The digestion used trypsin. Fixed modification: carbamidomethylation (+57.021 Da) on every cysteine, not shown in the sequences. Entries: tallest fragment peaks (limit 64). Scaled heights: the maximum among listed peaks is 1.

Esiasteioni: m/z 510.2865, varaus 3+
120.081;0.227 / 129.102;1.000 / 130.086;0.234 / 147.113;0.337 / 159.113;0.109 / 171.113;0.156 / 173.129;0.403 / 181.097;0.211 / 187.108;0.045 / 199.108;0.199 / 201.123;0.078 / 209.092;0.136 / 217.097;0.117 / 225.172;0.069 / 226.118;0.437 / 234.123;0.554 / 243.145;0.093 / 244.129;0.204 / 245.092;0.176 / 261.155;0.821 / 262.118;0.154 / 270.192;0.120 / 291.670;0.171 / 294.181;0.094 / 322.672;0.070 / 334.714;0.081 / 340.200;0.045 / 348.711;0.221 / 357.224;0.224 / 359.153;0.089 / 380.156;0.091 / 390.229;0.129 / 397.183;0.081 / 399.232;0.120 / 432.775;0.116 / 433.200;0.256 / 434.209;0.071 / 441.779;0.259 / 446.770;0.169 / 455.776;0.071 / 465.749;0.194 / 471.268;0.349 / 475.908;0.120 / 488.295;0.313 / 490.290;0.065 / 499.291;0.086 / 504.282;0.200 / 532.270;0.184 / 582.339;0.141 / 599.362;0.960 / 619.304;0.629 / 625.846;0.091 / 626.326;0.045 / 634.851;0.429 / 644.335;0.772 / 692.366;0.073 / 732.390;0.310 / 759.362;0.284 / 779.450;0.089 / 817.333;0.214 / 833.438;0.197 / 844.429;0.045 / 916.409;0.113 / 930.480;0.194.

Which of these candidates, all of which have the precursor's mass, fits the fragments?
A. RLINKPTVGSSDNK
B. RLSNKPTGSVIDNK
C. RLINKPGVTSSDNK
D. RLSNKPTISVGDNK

D, which is RLSNKPTISVGDNK. The matched b and y ions number 4 for A, 13 for B, 4 for C and 18 for D.

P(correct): 99%
Interpreted peaks: 129.102 y1-H2O, 599.362 b5, 261.155 y2, 619.304 y6, 634.851 b12²⁺, 173.129 int(LS-CO), 471.268 b4, 147.113 y1, 732.390 y7, 433.200 y4, 130.086 y1-NH3, 357.224 b3, 348.711 b6²⁺, 181.097 int(PT-H2O), 244.129 y2-NH3, 504.282 prec-H2O³⁺, 199.108 int(PT), 833.438 y8, 465.749 y9²⁺, 930.480 y9, 532.270 y5, 291.670 b5-NH3²⁺, 446.770 b8-H2O²⁺, 171.113 int(PT-CO), 582.339 b5-NH3, 390.229 b7-H2O²⁺, 399.232 b7²⁺, 270.192 b2, 159.113 int(SV-CO), 243.145 y2-H2O, 625.846 b12-H2O²⁺, 779.450 b7-H2O, 359.153 y3-NH3, 499.291 b9²⁺, 201.123 int(LS), 455.776 b8²⁺, 490.290 b9-H2O²⁺, 187.108 int(SV), 340.200 b3-NH3